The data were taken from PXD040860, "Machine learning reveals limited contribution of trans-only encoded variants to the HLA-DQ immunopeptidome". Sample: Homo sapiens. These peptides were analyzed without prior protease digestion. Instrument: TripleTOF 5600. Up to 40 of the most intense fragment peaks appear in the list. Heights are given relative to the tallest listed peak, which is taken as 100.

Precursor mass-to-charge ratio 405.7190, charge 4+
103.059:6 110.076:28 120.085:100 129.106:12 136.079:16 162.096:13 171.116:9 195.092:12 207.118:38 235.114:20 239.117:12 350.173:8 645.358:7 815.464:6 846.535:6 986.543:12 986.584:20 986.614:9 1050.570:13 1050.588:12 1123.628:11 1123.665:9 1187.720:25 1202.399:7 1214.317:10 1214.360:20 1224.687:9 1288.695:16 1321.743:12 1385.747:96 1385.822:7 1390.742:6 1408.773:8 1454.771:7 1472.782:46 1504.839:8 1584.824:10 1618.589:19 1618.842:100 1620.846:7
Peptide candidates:
1. FSPTHGM[Oxidation]VIRKPYA - probable, 90%
Modified residues: oxidation on M7
Molecular formula: C74H114N20O19S
Theoretical neutral mass: 1618.8290 Da
Intensity explained: 55%
Backbone bonds with an ion: 6 of 13
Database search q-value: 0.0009
Protein: CD226 antigen (CD226, Q15762)
Protein positions: 63-76
Species: Homo sapiens
Neutral mass: 1618.847 Da
Order not shown by the fragments: T4-H5, G6-M7, V8-K11, P12-A14
Ion assignments: a1 (120.09), imm. Y (136.08), int. HG (195.09), a2 (207.12), b2 (235.11), int. TH (239.12), y3 (350.17), y7 (846.54), y9-CH4SO (986.58), y9 (1050.57), y11-CH4SO (1224.69), y11 (1288.70), y12-CH4SO (1321.74), y12 (1385.75), y13-CH4SO (1408.77), y13-H2O (1454.77), y13 (1472.78)